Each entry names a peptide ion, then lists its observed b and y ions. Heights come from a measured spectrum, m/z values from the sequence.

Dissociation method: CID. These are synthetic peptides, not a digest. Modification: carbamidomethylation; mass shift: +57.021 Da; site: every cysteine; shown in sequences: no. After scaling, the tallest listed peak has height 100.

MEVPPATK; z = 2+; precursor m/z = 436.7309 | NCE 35
147.113	1	y1
248.160	1	y2
257.155	1	y5++
261.090	79	b2
306.689	4	y6++
319.198	1	y3
360.159	46	b3
371.211	6	y7++
416.250	3	y4
457.212	1	b4
513.303	92	y5
554.264	1	b5
612.372	100	y6
625.301	1	b6
726.349	2	b7
741.414	21	y7

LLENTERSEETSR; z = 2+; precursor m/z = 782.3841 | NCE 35
227.175	3	b2
262.151	3	y2
356.218	2	b3
363.199	38	y3
432.712	25	y7++
470.261	2	b4
492.241	36	y4
497.233	3	y8++
547.757	5	y9++
571.309	2	b5
601.288	1	b10++
604.779	100	y10++
621.284	10	y5
651.812	4	b11++
669.300	7	y11++
695.328	2	b12++
700.351	4	b6
708.316	43	y6
725.842	5	y12++
856.452	13	b7
864.417	18	y7
943.484	4	b8
993.460	1	y8
1072.527	43	b9
1094.507	1	y9
1201.570	51	b10
1208.550	1	y10
1302.617	12	b11
1337.593	1	y11
1389.649	12	b12

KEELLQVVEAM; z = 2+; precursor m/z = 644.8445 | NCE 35
221.095	26	y2
258.145	1	b2
350.138	23	y3
371.211	2	b6++
387.187	3	b3
420.745	4	b7++
449.206	38	y4
470.279	8	b8++
500.271	20	b4
534.800	44	b9++
548.275	36	y5
570.319	87	b10++
613.356	72	b5
676.333	46	y6
741.414	51	b6
789.417	13	y7
840.483	96	b7
902.502	3	y8
939.551	100	b8
1031.544	1	y9
1068.594	73	b9
1139.631	41	b10
1160.587	1	y10